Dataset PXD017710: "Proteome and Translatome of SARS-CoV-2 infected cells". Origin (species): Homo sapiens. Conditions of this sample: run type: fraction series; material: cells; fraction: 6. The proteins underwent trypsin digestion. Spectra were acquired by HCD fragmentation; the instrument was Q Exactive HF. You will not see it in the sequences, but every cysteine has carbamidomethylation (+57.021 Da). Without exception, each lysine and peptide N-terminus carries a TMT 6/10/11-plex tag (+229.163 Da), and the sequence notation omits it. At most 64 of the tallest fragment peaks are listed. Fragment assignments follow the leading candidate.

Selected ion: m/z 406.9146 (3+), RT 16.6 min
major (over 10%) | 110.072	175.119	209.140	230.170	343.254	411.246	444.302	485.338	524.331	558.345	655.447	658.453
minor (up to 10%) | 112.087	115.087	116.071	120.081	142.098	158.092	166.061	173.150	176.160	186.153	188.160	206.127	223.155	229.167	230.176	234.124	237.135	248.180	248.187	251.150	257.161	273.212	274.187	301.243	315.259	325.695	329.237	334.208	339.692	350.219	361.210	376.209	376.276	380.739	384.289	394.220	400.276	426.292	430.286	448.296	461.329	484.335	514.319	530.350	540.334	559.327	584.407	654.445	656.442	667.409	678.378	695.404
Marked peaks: 110.072 -> immonium H | 230.170 -> intact tag | 175.119 -> y1 | 411.246 -> y3 | 558.345 -> b3 | 444.302 -> b2 | 343.254 -> b1 | 209.140 -> int(HV-28) | 524.331 -> y4 | 274.187 -> y2 | 251.150 -> int(HI) | 530.350 -> a3 | 237.135 -> int(HV) | 315.259 -> a1 | 158.092 -> y1-17 | 206.127 -> y3^2 | 394.220 -> y3-17 | 667.409 -> a4 | 695.404 -> b4 | 540.334 -> b3-18 | 678.378 -> b4-17 | 223.155 -> int(HI-28) | 112.087 -> immonium R-17 | 257.161 -> y2-17 | 339.692 -> b4-17^2 | 350.219 -> int(IHV) | 426.292 -> b2-18
Possible peptides:
1. ITNHIHVR | 99%
Mods: only the fixed ones | Calculated monoisotopic mass: 1217.7196 Da | Precursor error: +2.0 ppm | Share of listed intensity explained: 69% | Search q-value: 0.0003 | From protein: DNA replication licensing factor MCM2 (MCM2, P49736) | Position in protein: 277-284 | Organism: Homo sapiens | Precursor neutral mass: 1217.722 Da